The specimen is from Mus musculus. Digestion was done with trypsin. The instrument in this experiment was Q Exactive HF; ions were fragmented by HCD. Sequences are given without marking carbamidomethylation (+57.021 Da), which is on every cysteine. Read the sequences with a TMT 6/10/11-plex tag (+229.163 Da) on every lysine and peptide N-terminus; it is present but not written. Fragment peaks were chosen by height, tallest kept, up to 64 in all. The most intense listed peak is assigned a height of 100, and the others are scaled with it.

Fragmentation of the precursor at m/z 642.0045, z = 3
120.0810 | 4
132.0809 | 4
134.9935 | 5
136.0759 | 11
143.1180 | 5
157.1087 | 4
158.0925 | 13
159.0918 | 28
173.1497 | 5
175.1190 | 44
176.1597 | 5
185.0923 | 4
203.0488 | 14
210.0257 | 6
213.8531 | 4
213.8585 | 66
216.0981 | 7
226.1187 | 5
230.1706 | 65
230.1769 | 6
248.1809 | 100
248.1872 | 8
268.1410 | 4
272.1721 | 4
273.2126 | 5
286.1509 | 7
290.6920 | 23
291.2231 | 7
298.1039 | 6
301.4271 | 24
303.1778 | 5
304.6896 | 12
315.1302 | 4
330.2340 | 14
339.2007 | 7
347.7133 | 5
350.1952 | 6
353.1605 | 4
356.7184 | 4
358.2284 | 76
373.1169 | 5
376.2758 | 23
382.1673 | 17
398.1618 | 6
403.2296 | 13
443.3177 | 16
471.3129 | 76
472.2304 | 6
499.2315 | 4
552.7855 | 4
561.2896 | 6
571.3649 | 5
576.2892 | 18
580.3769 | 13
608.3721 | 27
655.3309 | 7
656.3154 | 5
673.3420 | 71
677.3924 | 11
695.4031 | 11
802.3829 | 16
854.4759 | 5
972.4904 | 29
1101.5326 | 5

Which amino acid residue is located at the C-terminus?
Arginine, written R.

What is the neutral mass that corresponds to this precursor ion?
It is 1922.992 Da, since (m/z − 1.00728) × 3 gives that value.

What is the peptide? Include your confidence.
QLHSQEGIEPSWQR (0.99)

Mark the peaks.
471.3129 b2, 358.2284 b1, 673.3420 y5, 230.1706 intact tag, 175.1190 y1, 972.4904 y8, 159.0918 W immonium, 608.3721 b3, 576.2892 y4, 802.3829 y6, 443.3177 a2, 330.2340 a1, 158.0925 y1-NH3, 403.2296 b5-H2O++, 580.3769 a3, 304.6896 b3++, 695.4031 b4, 677.3924 b4-H2O, 286.1509 y2-NH3, 216.0981 int SQ, 655.3309 y5-H2O, 339.2007 b4-H2O++, 472.2304 y3-NH3, 656.3154 y5-NH3, 1101.5326 y9, 303.1778 y2, 499.2315 int PSWQ, 315.1302 int QEG, 185.0923 int PS, 157.1087 y1-H2O

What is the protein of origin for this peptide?
Ubiquitin domain-containing protein 1 (Ubtd1, Q91WB7), residues 177 to 190.

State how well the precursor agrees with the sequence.
Calculated m/z 642.0007 implies an error of +6.0 ppm.